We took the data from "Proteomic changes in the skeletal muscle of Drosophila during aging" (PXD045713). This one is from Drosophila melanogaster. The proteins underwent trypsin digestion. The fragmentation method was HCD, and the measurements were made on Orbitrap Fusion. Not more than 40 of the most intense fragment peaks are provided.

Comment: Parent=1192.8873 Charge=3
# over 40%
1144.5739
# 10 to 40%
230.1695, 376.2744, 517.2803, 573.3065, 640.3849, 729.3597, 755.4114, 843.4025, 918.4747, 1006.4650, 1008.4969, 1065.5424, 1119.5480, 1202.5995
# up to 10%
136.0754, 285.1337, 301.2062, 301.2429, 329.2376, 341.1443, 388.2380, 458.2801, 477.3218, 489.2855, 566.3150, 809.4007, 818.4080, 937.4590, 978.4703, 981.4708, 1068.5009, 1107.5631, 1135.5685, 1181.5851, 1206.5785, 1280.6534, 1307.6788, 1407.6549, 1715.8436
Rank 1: [+229.1629]-ASEPDNYISSNPQDNQNGDVHFYDYTK[+229.1629] (prob. 0.99)
Chemical formula: C150[13C]8H228N38[15N]2O55
Calculated monoisotopic mass: 3575.6483 Da
Precursor mass error: -2.3 ppm
Matched intensity: 57%
Bonds covered: 16 of 26
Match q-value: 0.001
Order not fixed by the main ion series: P4-D5, S10-N11, P12-V20
Peaks accounted for: imm Y = 136.0754, tag ion = 230.1695, internal-HF = 285.1337, b1+ = 301.2062, internal-PQD = 341.1443, y1+ = 376.2744, b2+ = 388.2380, y2+ = 477.3218, a3+ = 489.2855, b3+ = 517.2803, y3+ = 640.3849, b5+ = 729.3597, y4+ = 755.4114, b6+ = 843.4025, y5+ = 918.4747, a7+ = 978.4703, b7+ = 1006.4650, y6+ = 1065.5424, b8+ = 1119.5480, y7+ = 1202.5995, b9+ = 1206.5785, b11+ = 1407.6549